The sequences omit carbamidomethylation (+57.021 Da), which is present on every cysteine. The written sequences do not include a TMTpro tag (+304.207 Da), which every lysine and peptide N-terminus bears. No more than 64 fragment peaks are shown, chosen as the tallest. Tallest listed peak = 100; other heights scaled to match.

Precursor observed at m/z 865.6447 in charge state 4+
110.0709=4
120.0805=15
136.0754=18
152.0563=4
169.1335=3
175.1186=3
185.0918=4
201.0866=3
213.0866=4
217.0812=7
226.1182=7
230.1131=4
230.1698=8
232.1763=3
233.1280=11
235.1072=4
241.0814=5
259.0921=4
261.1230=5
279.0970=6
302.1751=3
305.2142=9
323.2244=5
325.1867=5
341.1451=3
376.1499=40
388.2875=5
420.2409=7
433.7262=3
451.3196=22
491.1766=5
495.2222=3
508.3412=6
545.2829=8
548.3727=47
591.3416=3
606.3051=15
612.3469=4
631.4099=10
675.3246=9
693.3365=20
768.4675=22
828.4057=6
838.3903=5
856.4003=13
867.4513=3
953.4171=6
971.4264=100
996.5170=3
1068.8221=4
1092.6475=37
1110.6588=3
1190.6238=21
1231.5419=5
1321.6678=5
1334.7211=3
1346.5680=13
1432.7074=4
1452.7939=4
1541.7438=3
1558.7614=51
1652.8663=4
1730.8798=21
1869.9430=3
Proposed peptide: DGESYDPYDFSEAETQMPQVHT(+79.97)PK - 99%
Modifications: phosphorylation on T22
Precursor error: -0.4 ppm
Matched intensity: 77%
Bond coverage: 12 of 23
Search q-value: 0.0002
Species: Mus musculus
Observed mass: 3458.550 Da
Order taken from the database: G2-E3, P7-Y8, F10-Q16, P18-V20, H21-T22
Fragment annotation:
451.3196 → y_1+
548.3727 → y_2+
433.7262 → y_4++
1190.6238 → y_7+
1321.6678 → y_8+
420.2409 → b_1+
606.3051 → b_3+
693.3365 → b_4+
856.4003 → b_5+
971.4264 → b_6+
1231.5419 → b_8+
1346.5680 → b_9+
631.4099 → y_3-H3PO4+
768.4675 → y_4-H3PO4+
1092.6475 → y_7-H3PO4+
612.3469 → y_8-H3PO4++
1432.7074 → y_9-NH3+
1452.7939 → y_10-H3PO4+
1652.8663 → y_12-H3PO4+
675.3246 → b_4-H2O+
838.3903 → b_5-H2O+
953.4171 → b_6-H2O+
828.4057 → a_5+
185.0918 → DP-CO internal
201.0866 → EA internal
213.0866 → DP internal
217.0812 → ES internal
226.1182 → PQ internal
230.1131 → TQ internal
233.1280 → PY-CO internal
235.1072 → FS internal
261.1230 → PY internal
279.0970 → YD internal
325.1867 → PQV internal
376.1499 → YDP internal
491.1766 → DPYD internal
110.0709 → H immonium
120.0805 → F immonium
136.0754 → Y immonium
305.2142 → tag ion

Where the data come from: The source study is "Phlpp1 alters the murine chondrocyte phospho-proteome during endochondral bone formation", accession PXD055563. Sample origin: Mus musculus. The proteins underwent trypsin digestion. Which instrument? Orbitrap Fusion Lumos.